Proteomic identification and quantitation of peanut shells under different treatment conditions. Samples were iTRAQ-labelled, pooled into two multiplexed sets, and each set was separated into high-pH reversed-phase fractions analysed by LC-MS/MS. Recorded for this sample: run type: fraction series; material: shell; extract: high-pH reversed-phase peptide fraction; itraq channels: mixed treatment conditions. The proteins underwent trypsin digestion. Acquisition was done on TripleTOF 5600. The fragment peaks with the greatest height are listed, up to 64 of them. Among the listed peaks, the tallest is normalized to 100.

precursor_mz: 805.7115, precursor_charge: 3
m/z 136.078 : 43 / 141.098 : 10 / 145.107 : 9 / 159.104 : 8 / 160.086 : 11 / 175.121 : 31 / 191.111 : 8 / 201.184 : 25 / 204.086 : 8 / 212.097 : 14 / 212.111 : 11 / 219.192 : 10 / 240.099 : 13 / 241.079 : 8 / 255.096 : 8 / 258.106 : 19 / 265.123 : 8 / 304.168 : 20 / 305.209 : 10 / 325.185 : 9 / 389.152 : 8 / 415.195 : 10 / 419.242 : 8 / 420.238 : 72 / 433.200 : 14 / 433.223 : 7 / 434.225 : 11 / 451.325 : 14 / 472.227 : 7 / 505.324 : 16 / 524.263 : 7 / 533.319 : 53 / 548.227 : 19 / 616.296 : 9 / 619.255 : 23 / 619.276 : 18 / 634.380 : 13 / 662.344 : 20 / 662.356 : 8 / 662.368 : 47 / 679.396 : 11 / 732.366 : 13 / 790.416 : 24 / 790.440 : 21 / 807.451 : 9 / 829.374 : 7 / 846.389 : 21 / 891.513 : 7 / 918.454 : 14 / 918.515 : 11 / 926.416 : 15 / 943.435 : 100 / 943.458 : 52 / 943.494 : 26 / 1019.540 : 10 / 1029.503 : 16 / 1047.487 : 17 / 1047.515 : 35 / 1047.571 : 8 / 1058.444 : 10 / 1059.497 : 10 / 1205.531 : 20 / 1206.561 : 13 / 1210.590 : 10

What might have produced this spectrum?
#1 (itraq8)-DLEQQEYFDPNLADEER: 99%

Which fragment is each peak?
m/z 136.08: Y immonium
m/z 175.12: y1
m/z 240.10: int. EQ-H2O
m/z 258.11: int. EQ
m/z 304.17: y2
m/z 305.21: intact tag
m/z 325.19: int. PNL
m/z 415.20: y3-H2O
m/z 420.24: b1
m/z 433.20: y3
m/z 472.23: y8 2+
m/z 505.32: a2
m/z 533.32: b2
m/z 548.23: y4
m/z 619.28: y5
m/z 634.38: a3
m/z 662.37: b3
m/z 732.37: y6
m/z 790.42: b4
m/z 829.37: y7-NH3
m/z 846.39: y7
m/z 926.42: y8-NH3
m/z 943.46: y8
m/z 1029.50: b6-H2O
m/z 1047.52: b6
m/z 1205.53: y10
m/z 1210.59: b7